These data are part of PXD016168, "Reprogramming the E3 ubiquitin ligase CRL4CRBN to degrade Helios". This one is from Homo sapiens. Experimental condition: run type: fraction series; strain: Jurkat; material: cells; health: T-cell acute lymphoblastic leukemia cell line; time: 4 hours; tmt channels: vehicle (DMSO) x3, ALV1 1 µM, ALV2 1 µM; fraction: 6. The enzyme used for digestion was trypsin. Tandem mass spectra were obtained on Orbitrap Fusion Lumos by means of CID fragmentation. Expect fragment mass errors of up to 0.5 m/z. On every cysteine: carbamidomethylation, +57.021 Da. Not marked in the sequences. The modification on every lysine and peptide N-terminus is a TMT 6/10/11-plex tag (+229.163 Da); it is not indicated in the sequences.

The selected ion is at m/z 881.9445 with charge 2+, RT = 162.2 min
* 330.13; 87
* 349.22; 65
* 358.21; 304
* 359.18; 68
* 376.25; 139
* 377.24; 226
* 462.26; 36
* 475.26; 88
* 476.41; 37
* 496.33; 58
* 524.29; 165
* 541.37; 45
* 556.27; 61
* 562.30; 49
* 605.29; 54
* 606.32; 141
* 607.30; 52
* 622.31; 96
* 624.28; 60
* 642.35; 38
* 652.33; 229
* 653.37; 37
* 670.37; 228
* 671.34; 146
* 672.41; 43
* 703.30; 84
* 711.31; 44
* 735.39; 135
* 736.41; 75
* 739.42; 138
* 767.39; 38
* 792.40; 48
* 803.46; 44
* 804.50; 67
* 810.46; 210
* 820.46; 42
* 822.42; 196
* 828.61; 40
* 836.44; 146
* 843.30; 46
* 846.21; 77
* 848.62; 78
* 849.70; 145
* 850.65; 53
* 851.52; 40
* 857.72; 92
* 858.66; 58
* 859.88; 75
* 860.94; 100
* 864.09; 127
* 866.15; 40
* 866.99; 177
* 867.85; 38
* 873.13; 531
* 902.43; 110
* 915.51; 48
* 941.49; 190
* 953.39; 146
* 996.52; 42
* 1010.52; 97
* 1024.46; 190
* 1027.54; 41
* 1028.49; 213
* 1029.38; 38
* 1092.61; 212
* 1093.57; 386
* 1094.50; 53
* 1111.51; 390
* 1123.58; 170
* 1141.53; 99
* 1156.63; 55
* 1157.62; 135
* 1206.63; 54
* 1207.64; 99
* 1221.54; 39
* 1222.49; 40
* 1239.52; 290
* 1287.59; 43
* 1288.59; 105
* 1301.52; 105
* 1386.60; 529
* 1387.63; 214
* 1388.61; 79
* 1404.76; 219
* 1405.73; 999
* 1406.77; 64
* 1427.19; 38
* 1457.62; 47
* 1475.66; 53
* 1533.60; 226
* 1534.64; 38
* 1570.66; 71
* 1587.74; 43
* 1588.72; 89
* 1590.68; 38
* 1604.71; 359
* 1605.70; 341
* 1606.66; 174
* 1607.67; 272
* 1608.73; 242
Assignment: FFQSAMSICSSLR - 99%
Formula: C74[13C]4H124N19[15N]O22S2; Monoisotopic mass: 1761.8745 Da; Precursor mass error: -0.0 ppm; Intensity explained: 45%; Protein match: Small ribosomal subunit protein mS39 (PTCD3, Q96EY7); Residues: 415-427; Order not shown by the fragments: none
Matched peaks: 462.26 [y4], 622.31 [y5], 735.39 [y6], 822.42 [y7], 953.39 [y8], 1024.46 [y9], 1111.51 [y10], 556.27 [y10^2+], 1239.52 [y11], 1386.60 [y12], 377.24 [b1], 524.29 [b2], 652.33 [b3], 739.42 [b4], 810.46 [b5], 941.49 [b6], 1028.49 [b7], 1141.53 [b8], 1301.52 [b9], 1388.61 [b10], 1475.66 [b11], 1588.72 [b12], 358.21 [y3-NH3], 605.29 [y5-NH3], 1221.54 [y11-H2O], 1222.49 [y11-NH3], 792.40 [b5-H2O], 1010.52 [b7-H2O], 1123.58 [b8-H2O], 1457.62 [b11-H2O], 1570.66 [b12-H2O], 349.22 [a1], 496.33 [a2], 624.28 [a3], 711.31 [a4], 873.13 [p-H2O^2+], 359.18 [y3-NH3 13C], 653.37 [b3 13C], 736.41 [y6 13C], 1029.38 [b7 13C], 1387.63 [y12 13C]